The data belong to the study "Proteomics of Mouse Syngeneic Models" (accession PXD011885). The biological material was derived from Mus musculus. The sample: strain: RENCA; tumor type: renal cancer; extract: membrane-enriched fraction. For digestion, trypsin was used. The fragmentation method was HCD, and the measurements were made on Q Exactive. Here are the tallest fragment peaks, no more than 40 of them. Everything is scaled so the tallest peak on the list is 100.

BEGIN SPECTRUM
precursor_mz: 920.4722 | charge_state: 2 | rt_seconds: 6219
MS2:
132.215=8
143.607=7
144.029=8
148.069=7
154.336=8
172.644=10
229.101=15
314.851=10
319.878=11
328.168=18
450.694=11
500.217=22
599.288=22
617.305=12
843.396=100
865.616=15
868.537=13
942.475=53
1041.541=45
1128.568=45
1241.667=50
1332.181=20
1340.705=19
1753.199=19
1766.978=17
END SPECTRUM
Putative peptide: GDPMVVLSVVPGAAEDQR - 90%
Monoisotopic mass: 1838.9196 Da
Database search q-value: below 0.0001
Protein: Thioredoxin domain-containing protein 15 (Txndc15, Q6P6J9)
Peaks accounted for: 229.101 int. PM, 328.168 int. PMV, 500.217 b5, 599.288 b6, 843.396 y8, 942.475 y9, 1041.541 y10, 1128.568 y11, 1241.667 y12, 1340.705 y13